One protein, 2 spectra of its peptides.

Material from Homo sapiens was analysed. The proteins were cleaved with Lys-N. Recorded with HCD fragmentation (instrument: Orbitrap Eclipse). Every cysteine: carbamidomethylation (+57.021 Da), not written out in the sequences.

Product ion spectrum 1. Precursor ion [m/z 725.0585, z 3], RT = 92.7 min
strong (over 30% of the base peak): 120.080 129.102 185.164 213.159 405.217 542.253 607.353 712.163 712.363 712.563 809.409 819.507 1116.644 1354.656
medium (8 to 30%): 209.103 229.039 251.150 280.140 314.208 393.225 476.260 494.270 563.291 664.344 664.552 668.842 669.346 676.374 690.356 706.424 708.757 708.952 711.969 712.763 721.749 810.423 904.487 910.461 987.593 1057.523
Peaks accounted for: 120.080 [Imm-F], 185.164 [a(2)], 209.103 [int(AH)], 213.159 [b(2)], 251.150 [int(HL)], 280.140 [int(AAH)], 314.208 [b(3)], 393.225 [int(LAAH)], 405.217 [y(8)++], 476.260 [int(PAVHA)], 542.253 [y(5)], 563.291 [int(PAVHAS)], 668.842 [y(13)-H2O++], 669.346 [y(13)-H2O++ 13C], 706.424 [b(7)], 712.363 [y(7)], 809.409 [y(8)], 819.507 [b(8)], 910.461 [y(9)], 987.593 [b(10)], 1057.523 [y(10)], 1116.644 [b(11)], 1354.656 [y(13)]
Leading candidate: LVTLAAHLPAEFTPAVHASLD
Match confidence: very strong

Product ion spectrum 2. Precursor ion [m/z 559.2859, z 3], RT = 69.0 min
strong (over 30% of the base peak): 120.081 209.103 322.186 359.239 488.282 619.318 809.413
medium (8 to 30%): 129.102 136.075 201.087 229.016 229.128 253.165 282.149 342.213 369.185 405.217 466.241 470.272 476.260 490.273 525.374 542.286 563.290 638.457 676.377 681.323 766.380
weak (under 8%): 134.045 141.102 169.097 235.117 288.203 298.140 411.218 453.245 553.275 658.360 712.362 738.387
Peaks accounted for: 120.081 [Imm-F], 134.045 [y(1)], 209.103 [b(2)], 298.140 [int(PAE)], 322.186 [b(3)], 476.260 [int(PAVHA)], 490.273 [b(5)], 553.275 [p-H2O+++], 563.290 [int(PAVHAS)], 619.318 [b(6)], 712.362 [y(7)], 738.387 [a(7)], 766.380 [b(7)], 809.413 [y(8)]
Leading candidate: AHLPAEFTPAVHASLD
Match confidence: very strong

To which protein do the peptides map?
Hemoglobin subunit alpha (HBA1, P69905).

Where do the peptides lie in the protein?
LVTLAAHLPAEFTPAVHASLD (107-127), AHLPAEFTPAVHASLD (112-127).

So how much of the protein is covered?
21 out of 142 residues (15%).